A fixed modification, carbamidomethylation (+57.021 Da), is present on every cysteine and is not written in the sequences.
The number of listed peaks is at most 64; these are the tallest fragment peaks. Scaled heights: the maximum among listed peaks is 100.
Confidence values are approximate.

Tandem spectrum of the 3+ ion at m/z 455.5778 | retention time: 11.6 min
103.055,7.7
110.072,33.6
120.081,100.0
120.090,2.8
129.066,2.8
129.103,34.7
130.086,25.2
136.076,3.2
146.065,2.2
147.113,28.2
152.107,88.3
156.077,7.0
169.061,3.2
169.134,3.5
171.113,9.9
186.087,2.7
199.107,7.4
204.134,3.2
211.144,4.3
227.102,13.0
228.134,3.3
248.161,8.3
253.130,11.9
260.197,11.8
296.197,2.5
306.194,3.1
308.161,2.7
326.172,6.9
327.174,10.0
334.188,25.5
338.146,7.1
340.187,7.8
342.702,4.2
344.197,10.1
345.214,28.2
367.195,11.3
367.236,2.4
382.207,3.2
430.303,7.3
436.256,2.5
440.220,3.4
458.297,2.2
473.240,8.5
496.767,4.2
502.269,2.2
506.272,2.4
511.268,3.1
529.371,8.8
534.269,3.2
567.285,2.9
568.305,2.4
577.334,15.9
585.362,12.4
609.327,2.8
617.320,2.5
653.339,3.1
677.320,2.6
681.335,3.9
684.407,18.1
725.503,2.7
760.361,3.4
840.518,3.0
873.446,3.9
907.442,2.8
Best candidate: FK[Crotonyl]EAHPEIPTK, probability 99%
Mods: crotonylation on K2 | Formula: C64H97N15O18 | Calculated mass: 1363.7136 Da | Precursor error: -1.5 ppm | Intensity explained: 59% | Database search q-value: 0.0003 | Source protein: Lipoyl synthase (lipA, P60718) | Residues: 221-231 | Organism: Escherichia coli | Neutral mass: 1363.712 Da | Residues the ladder does not order: A4-H5, P6-E7
Explained peaks:
* 120.081 = imm. F
* 129.103 = y1-18
* 110.072 = imm. H
* 345.214 = y3
* 147.113 = y1
* 334.188 = y6-17(2+)
* 130.086 = y1-17
* 227.102 = internal PE
* 344.197 = b2
* 327.174 = b2-17
* 171.113 = internal PT-28
* 473.240 = b3
* 248.161 = y2
* 340.187 = internal PEI
* 199.107 = internal PT
* 338.146 = internal EAH
* 326.172 = internal K[Crotonyl]E
* 211.144 = internal IP
* 342.702 = y6(2+)
* 681.335 = b5
* 534.269 = internal K[Crotonyl]EAH
* 511.268 = y9(2+)
* 653.339 = a5
* 609.327 = y10(2+)
* 308.161 = internal K[Crotonyl]E-18
* 502.269 = y9-18(2+)
* 458.297 = y4

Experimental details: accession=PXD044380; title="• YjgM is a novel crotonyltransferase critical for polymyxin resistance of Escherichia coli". Species sampled: Escherichia coli. Experimental condition: material: whole-cell protein; genotype: wild type; extract: crotonyl-lysine peptide enrichment. Proteins were proteolysed with trypsin. Instrument: Q Exactive, HCD.